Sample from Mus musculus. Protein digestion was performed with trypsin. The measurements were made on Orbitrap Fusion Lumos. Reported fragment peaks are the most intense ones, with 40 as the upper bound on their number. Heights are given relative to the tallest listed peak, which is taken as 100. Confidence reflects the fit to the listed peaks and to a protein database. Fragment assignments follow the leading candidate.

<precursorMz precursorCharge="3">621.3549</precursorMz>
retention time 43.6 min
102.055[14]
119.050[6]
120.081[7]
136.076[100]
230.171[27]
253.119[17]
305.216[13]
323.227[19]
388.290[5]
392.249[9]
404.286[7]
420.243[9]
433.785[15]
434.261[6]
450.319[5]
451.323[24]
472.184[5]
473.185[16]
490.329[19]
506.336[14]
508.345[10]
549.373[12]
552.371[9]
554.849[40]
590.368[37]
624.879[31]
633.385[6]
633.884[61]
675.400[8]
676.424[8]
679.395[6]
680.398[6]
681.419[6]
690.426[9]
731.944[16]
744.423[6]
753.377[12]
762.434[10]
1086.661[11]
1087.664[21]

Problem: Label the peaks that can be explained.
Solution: 253.12 [y2]; 434.26 [b1]; 433.79 [b2++]; 490.33 [b3++]; 554.85 [b4++]; 590.37 [b5++]; 633.88 [b6++]; 690.43 [b7++]; 624.88 [b6-H2O++]; 681.42 [b7-H2O++]; 731.94 [b8-H2O++]; 102.06 [immonium E]; 136.08 [immonium Y]; 305.22 [whole tag]

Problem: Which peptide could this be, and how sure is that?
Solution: (tmtpro)-EK(tmtpro)LEASITEYA (prob. 99%)

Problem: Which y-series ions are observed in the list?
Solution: y2.

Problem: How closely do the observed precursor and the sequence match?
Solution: The m/z calculates to 621.3516, so the error is +5.3 ppm.

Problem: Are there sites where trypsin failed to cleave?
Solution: Missed after K2; count 1.